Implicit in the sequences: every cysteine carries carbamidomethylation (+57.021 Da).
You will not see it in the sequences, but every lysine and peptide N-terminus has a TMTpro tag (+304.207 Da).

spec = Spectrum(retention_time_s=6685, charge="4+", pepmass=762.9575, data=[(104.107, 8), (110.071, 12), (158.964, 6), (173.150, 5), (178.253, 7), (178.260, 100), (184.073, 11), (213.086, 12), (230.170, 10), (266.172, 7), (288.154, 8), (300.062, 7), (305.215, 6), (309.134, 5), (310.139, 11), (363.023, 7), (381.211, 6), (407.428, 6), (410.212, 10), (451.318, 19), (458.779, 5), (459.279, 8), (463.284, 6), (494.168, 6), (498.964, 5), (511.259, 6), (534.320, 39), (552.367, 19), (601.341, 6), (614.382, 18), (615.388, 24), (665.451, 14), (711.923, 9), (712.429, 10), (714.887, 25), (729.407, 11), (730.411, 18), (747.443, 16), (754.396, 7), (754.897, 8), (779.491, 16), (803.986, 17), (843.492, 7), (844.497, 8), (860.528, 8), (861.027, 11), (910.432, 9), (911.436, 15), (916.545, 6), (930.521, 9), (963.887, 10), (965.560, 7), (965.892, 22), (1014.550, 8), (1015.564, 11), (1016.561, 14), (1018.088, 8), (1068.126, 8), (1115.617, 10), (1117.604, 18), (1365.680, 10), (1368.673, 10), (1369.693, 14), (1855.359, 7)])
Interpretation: SLQKELDAIIQEGVHNITK
Assignment confidence: very strong
Calculated monoisotopic mass: 3047.7801 Da
Precursor error: +6.8 ppm
Protein match: ATP-dependent RNA helicase SUPV3L1, mitochondrial (Supv3l1, Q80YD1)
Location: 657-675
Protein's organism: Mus musculus
Order not shown by the fragments: S1-D7, E12-V14
Identified fragments: 451.318 (y1 +K) | 552.367 (y2 +T) | 665.451 (y3 +I) | 779.491 (y4 +N) | 916.545 (y5 +H) | 458.779 (y5^2) | 601.341 (y8^2 +EGV) | 711.923 (b7^2) | 747.443 (b8^2 +A) | 803.986 (b9^2 +I) | 860.528 (b10^2 +I) | 110.071 (H immonium) | 305.215 (intact tag) | 712.429 (b7^2+i) | 861.027 (b10^2+i)

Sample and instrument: Biological source: Mus musculus. Sample details: material: heart. Proteins were digested with trypsin. Measured on Orbitrap Fusion Lumos (HCD).